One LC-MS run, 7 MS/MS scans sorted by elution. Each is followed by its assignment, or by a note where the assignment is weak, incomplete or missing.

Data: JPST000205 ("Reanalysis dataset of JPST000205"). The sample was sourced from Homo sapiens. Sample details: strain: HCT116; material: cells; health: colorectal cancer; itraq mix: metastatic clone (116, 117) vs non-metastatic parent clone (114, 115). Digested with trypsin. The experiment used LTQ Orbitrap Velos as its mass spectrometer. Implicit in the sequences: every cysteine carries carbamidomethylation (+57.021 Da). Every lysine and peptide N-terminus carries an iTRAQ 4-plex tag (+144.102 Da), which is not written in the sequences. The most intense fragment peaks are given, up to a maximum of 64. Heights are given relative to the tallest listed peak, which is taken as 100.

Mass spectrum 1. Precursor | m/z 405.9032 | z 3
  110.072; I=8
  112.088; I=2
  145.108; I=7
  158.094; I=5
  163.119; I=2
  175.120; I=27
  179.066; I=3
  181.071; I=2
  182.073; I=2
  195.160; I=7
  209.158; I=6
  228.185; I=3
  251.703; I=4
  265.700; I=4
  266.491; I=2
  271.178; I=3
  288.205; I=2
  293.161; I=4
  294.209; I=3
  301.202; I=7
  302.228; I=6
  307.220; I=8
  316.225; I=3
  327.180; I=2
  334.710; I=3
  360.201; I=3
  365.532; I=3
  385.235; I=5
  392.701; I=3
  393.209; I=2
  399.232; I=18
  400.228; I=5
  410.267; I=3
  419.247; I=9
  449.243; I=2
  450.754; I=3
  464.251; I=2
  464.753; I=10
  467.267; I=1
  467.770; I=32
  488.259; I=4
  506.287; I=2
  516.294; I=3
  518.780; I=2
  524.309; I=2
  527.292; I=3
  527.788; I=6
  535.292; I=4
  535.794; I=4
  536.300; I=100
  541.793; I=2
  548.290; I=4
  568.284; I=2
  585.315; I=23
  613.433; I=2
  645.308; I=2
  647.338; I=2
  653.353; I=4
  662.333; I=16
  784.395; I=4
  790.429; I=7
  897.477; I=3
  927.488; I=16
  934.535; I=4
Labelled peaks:
imm. H 110.072
imm. R-NH3 112.088
whole tag 145.108
y1-NH3 158.094
y1 175.120
y2-NH3 271.178
y2 288.205
b3²⁺ 334.710
b4²⁺ 399.232
prec-NH3³⁺ 400.228
y3 419.247
b5²⁺ 464.753
y6²⁺ 467.770
KNE internal 516.294
y4 548.290
y5-NH3 645.308
KNEM internal 647.338
y5 662.333
y6 934.535
What it could be:
* HKNEMLR | highly likely, 95%
Neutral mass: 1214.688 Da

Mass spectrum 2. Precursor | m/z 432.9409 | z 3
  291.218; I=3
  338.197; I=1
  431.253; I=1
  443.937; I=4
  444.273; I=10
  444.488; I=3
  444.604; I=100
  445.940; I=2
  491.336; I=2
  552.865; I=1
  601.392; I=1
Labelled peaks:
b3 444.273
b7-H2O²⁺ 552.865
What it could be:
* TPTKHRLR | about even, 60%
Neutral mass: 1295.801 Da

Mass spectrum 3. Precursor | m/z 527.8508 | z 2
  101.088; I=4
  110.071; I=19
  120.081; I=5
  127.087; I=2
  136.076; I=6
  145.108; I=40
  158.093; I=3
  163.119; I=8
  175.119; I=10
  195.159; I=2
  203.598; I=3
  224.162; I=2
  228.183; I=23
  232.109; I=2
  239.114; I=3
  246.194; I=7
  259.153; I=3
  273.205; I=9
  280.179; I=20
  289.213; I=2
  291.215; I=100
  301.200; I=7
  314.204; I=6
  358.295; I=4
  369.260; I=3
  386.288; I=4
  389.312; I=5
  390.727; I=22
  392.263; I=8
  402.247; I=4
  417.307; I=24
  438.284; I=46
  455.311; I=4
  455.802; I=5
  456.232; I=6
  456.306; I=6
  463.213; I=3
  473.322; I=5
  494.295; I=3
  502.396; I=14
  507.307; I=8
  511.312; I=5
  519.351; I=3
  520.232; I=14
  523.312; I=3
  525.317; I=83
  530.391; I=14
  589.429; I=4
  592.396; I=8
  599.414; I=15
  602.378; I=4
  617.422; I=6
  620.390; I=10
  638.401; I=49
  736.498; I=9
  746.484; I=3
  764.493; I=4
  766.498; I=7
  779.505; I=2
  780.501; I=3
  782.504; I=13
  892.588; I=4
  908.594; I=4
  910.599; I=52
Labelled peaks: no ion series assigned
What it could be: not identified
Neutral mass: 1053.687 Da

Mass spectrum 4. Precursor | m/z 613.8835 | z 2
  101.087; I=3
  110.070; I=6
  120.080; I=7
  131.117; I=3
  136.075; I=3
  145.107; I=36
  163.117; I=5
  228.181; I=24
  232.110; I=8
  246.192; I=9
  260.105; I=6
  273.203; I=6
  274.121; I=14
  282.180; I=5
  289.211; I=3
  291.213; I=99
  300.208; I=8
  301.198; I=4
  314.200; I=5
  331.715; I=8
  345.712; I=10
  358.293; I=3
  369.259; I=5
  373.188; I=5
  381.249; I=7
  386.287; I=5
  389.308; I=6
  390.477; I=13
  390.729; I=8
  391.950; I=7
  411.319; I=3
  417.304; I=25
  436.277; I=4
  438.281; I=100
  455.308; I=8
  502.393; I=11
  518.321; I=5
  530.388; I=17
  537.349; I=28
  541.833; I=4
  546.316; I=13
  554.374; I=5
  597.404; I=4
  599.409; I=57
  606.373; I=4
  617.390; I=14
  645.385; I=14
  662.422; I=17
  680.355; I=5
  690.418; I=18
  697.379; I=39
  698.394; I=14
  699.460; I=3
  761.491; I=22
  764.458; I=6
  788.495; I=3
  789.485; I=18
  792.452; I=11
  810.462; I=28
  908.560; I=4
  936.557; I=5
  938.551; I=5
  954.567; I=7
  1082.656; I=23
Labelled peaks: no ion series assigned
What it could be: not identified
Neutral mass: 1225.752 Da

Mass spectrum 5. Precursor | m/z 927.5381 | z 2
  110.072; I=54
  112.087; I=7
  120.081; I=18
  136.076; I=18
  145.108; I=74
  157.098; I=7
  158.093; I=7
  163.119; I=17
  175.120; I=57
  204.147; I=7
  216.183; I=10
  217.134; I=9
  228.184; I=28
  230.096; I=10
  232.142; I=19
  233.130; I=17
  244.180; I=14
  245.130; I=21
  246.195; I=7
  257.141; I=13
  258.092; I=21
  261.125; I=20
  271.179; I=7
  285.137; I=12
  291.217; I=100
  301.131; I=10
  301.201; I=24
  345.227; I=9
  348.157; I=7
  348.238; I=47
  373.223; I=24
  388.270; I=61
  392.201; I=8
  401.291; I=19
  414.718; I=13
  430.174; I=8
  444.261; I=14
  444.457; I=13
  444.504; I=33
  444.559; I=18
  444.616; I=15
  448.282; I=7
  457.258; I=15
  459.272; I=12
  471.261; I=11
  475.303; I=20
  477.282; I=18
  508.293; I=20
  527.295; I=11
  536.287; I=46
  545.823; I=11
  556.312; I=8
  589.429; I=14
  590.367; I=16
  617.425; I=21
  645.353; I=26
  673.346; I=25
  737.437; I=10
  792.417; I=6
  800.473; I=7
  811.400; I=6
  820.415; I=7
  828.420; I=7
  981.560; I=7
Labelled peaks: no ion series assigned
What it could be: not identified
Neutral mass: 1853.062 Da

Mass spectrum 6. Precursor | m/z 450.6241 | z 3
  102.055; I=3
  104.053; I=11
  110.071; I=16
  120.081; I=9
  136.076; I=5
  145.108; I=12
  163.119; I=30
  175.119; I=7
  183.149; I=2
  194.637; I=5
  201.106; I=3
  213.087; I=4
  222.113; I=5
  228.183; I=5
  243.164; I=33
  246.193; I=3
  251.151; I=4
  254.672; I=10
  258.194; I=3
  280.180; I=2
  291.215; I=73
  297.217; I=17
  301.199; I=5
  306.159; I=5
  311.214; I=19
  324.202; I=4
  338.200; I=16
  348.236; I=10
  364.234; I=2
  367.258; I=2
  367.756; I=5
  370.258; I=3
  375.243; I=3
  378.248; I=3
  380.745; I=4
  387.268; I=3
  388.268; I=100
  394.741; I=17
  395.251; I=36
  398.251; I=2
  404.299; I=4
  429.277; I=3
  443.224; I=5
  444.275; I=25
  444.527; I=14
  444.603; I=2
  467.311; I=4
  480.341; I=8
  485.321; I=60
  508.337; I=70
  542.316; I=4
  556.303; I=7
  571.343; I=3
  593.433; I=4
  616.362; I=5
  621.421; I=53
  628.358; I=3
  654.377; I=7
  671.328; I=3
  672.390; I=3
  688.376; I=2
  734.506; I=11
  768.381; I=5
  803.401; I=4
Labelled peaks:
imm. M 104.053
imm. H 110.071
whole tag 145.108
y2²⁺ 194.637
y3²⁺ 243.164
HL internal 251.151
b3²⁺ 254.672
b1 258.194
y1 291.215
b4²⁺ 311.214
HLL internal 364.234
a2 367.258
b5²⁺ 367.756
y2-H2O 370.258
y2 388.268
b2 395.251
y3-H2O 467.311
a3 480.341
y3 485.321
b3 508.337
a4 593.433
y4 616.362
b4 621.421
b5 734.506
What it could be:
* LHLLLMPPK | highly likely, 95%
Protein match: Anion exchange protein 2 (SLC4A2, P04920)
Protein's organism: Homo sapiens
Neutral mass: 1348.850 Da

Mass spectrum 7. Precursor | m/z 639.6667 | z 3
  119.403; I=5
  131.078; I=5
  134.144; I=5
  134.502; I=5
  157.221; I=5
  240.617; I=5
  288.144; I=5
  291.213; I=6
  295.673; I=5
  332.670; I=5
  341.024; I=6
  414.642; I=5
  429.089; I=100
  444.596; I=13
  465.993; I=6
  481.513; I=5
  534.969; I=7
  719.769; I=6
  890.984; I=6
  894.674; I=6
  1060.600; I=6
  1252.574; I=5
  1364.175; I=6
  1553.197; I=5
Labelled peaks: no ion series assigned
What it could be: unknown
Neutral mass: 1915.978 Da